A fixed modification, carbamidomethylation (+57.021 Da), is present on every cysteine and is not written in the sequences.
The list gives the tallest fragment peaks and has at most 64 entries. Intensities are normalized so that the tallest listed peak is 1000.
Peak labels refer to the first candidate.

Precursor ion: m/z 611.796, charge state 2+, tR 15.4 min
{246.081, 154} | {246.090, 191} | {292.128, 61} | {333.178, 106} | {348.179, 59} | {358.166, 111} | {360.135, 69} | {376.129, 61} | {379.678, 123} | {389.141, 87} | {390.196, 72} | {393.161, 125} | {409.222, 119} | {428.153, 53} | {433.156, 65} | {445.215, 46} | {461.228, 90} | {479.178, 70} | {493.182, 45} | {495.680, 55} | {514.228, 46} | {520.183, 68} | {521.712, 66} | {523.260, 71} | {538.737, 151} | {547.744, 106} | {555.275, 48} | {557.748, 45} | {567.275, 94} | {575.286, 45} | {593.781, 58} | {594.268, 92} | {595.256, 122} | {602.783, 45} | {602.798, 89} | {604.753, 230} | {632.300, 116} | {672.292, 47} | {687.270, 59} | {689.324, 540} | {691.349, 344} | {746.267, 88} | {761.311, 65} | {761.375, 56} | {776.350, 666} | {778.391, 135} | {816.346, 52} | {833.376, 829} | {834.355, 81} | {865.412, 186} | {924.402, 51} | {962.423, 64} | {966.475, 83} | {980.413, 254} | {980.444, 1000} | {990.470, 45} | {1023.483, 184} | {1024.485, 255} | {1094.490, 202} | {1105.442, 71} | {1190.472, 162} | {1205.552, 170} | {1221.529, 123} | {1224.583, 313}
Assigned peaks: 409.222 (y3 +FSR), 523.260 (y4 +N), 691.349 (y6 +PA), 778.391 (y7 +S), 865.412 (y8 +S), 966.475 (y9 +T), 1023.483 (y10 +G), 358.166 (b4), 567.275 (y11-H2O^2+), 514.228 (b6-H2O), 602.783 (precursor-H2O^2+)
Ranking: {"AQGTSSPANFSR": "confident"}
Molecular formula: C50H79N17O19; Calculated mass: 1221.5738 Da; Matched intensity: 15%; Bonds covered: 7 of 11; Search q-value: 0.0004; Protein: TonB-dependent receptor (CCNA_00615, A0A0H3C5V2); Location: 373-384; Protein's organism: Caulobacter vibrioides; Measured neutral mass: 1221.577 Da; Residues the ladder does not order: A1-Q2, P7-A8, F10-R12

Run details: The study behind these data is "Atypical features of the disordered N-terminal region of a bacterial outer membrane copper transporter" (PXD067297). Sample source (organism): Caulobacter vibrioides NA1000. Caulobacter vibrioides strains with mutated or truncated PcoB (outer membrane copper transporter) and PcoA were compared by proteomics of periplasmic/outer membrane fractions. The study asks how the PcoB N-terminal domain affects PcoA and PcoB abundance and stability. Enzyme: trypsin. The spectra were recorded on timsTOF Pro.